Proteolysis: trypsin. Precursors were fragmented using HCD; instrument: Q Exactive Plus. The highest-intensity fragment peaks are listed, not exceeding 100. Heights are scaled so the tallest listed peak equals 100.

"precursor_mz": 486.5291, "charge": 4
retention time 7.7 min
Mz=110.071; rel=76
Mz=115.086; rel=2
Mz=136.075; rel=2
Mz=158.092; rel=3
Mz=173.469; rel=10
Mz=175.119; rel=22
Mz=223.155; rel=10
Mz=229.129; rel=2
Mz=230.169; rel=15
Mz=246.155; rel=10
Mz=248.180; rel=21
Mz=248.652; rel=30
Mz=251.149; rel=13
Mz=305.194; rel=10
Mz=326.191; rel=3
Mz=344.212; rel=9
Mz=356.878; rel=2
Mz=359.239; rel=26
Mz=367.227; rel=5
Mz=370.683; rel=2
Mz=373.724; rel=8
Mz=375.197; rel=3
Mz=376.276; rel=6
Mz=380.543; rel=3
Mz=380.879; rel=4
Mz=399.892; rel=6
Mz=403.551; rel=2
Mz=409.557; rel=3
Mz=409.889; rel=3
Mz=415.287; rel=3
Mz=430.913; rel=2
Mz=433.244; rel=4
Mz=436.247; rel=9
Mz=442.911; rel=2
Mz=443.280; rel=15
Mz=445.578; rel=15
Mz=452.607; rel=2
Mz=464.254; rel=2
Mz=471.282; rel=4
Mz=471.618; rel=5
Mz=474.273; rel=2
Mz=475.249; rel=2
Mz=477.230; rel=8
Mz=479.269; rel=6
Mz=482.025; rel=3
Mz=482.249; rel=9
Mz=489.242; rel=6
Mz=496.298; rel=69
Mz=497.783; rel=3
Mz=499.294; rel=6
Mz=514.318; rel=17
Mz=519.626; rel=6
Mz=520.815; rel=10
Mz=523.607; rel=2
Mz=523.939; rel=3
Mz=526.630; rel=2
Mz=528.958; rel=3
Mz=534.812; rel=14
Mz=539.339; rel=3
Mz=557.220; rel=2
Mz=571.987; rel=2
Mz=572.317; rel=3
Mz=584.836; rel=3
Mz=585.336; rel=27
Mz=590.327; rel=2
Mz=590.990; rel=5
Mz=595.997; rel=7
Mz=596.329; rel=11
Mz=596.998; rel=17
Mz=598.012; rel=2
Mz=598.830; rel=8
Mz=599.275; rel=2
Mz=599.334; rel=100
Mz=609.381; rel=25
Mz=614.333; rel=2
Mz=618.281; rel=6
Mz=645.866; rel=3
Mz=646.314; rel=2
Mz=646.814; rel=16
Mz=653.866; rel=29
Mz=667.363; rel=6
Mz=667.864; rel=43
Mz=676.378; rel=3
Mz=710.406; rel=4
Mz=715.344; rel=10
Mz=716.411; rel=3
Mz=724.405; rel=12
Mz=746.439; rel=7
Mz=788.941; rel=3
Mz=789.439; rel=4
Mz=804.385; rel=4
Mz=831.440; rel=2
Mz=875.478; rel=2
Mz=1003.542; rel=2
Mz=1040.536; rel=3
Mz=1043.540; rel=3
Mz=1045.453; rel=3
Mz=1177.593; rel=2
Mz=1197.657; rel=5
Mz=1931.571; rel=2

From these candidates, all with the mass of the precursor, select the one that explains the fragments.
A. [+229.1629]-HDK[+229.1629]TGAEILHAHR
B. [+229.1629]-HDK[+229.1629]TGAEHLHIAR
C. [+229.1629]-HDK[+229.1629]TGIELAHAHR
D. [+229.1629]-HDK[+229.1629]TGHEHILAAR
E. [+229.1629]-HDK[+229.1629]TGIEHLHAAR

It's B: [+229.1629]-HDK[+229.1629]TGAEHLHIAR. Matches among the b and y ions: 15 for A, 24 for B, 7 for C, 8 for D and 8 for E.

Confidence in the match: confident, 99%
Assignments: 110.07 = H immonium, 158.09 = y1-NH3, 175.12 = y1, 223.16 = HL-CO internal, 229.13 = y2-NH3, 230.17 = whole tag, 246.16 = y2, 248.65 = y4++, 251.15 = HL internal, 305.19 = y5++, 356.88 = b6+++, 359.24 = y3, 367.23 = b1, 373.72 = y6++, 399.89 = b7+++, 445.58 = b8+++, 479.27 = y4-NH3, 482.03 = parent-H2O++++, 496.30 = y4, 499.29 = b5++, 528.96 = b10+++, 534.81 = b6++, 590.33 = b12+++, 599.33 = b7++, 609.38 = y5, 667.86 = b8++, 724.41 = b9++, 746.44 = y6, 788.94 = y12++, 789.44 = y12++ M+1, 875.48 = y7, 1003.54 = y9, 1197.66 = b7